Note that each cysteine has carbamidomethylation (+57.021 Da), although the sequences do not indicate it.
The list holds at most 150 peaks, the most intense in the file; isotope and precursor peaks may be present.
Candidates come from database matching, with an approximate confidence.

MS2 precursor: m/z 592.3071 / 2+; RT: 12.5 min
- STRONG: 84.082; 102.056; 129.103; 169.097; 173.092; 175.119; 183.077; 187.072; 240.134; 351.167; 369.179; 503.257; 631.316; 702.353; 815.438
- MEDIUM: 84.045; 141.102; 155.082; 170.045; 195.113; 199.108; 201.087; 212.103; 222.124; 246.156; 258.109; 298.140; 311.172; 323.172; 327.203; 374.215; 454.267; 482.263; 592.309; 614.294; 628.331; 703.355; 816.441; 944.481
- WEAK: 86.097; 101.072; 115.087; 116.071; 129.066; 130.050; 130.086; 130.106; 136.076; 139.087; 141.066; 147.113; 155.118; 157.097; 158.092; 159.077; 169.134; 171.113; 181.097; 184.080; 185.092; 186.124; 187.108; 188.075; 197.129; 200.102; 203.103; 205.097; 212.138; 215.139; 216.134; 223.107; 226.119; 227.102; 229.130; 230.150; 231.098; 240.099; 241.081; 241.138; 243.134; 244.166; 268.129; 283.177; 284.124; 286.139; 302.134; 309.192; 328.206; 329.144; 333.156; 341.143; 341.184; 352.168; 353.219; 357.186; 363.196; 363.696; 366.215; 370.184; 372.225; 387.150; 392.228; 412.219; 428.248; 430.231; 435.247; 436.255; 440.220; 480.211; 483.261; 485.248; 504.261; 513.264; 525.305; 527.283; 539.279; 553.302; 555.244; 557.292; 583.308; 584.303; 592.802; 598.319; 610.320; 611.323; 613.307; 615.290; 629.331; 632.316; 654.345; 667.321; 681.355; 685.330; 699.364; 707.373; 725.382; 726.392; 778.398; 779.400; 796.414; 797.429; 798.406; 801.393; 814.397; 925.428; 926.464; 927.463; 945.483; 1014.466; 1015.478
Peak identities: 84.045 a1; 84.082 K-NH3 immonium; 86.097 L/I immonium; 101.072 Q immonium; 102.056 E immonium; 158.092 y1-NH3; 175.119 y1; 200.102 internal AQ; 212.138 a2; 215.139 internal EL-CO; 222.124 b2-H2O; 223.107 b2-NH3; 229.130 y2-NH3; 240.099 internal QE-H2O; 240.134 b2; 241.138 b2 isotope; 243.134 internal EL; 246.156 y2; 258.109 internal QE; 329.144 internal AQE; 341.184 b6++; 351.167 b3-H2O; 352.168 b3-H2O isotope; 357.186 y3-NH3; 369.179 b3; 370.184 b3 isotope; 374.215 y3; 454.267 a4; 482.263 b4; 485.248 y4-H2O; 503.257 y4; 504.261 y4 isotope; 525.305 a5; 553.302 b5; 592.309 parent++; 613.307 y5-H2O; 614.294 y5-NH3; 631.316 y5; 632.316 y5 isotope; 681.355 b6; 685.330 y6-NH3; 702.353 y6; 703.355 y6 isotope; 797.429 y7-H2O; 798.406 y7-NH3; 815.438 y7; 816.441 y7 isotope; 926.464 y8-H2O; 927.463 y8-H2O isotope; 944.481 y8; 945.483 y8 isotope
Peptide candidates:
1. (-17.03)-QKELAQEQAR [0.99]
Modifications: cyclisation to pyroglutamate on the N-terminus
Molecular formula: C49H82N16O18
Theoretical neutral mass: 1182.5993 Da
Precursor mass error: +0.3 ppm
From protein: Plectin (PYGM, A0ABI7VTX6)
Position in protein: 2721-2730
Measured neutral mass: 1182.600 Da
Stretches of unproven order: Q1-K2

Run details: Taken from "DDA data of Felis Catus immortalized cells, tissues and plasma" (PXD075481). Material from Felis catus was analysed. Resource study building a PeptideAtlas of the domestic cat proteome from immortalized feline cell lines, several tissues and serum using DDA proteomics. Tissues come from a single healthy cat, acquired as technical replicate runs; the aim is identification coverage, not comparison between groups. Sample details: material: brain tissue; health: healthy. The digesting enzyme was trypsin. Instrument = Q Exactive HF; fragmentation = HCD.